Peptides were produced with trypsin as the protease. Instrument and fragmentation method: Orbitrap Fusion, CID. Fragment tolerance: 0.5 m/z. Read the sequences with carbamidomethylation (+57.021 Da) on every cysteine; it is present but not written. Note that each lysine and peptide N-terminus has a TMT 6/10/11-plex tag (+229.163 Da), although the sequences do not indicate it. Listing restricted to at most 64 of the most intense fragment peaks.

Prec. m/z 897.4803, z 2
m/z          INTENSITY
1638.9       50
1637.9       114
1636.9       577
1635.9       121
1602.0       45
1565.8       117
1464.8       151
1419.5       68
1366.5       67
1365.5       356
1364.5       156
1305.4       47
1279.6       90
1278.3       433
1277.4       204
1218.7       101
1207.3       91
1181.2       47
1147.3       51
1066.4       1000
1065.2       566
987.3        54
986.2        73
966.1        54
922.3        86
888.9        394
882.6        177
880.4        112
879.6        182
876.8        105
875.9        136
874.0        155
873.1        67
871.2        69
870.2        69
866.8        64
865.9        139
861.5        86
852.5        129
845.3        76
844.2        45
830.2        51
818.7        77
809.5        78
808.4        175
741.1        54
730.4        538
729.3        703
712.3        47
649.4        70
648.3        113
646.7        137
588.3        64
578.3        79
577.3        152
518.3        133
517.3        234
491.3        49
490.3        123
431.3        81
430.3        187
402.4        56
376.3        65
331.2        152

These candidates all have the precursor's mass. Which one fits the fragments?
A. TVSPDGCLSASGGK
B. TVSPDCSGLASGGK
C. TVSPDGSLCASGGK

It is C, TVSPDGSLCASGGK.

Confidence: 0.99
Annotated peaks: 376.3 = y1; 490.3 = y3; 577.3 = y4; 648.3 = y5; 808.4 = y6; 1364.5 = y12; 331.2 = b1; 430.3 = b2; 517.3 = b3; 729.3 = b5; 712.3 = b5-NH3; 402.4 = a2; 888.9 = precursor-H2O^2+; 491.3 = y3 M+1; 809.5 = y6 M+1